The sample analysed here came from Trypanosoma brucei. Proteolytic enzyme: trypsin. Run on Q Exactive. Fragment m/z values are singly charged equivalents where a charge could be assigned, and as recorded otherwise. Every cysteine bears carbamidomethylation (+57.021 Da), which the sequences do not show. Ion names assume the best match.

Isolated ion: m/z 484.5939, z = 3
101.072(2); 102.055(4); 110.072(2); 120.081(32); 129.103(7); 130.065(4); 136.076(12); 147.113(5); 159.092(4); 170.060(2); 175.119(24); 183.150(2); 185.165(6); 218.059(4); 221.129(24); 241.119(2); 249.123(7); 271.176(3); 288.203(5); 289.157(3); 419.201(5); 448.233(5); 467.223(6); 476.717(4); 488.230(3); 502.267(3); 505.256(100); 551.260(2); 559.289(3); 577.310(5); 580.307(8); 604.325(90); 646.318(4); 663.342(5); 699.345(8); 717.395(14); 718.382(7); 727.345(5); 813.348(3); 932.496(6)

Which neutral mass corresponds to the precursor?
1450.760 Da, which is the difference m/z − 1.00728 multiplied by 3.

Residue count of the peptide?
A total of 14 residues.

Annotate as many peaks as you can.
175.119 -> y(1); 288.203 -> y(2); 448.233 -> y(3); 505.256 -> y(4); 604.325 -> y(5); 932.496 -> y(9); 249.123 -> b(2); 271.176 -> y(2)-NH3; 488.230 -> y(4)-NH3; 502.267 -> b(5)-H2O; 559.289 -> b(6)-H2O; 646.318 -> b(7)-H2O; 221.129 -> a(2); 218.059 -> int. GC; 120.081 -> immonium F

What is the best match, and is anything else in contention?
{"TFTGLGSAIVGCIR": "99%"}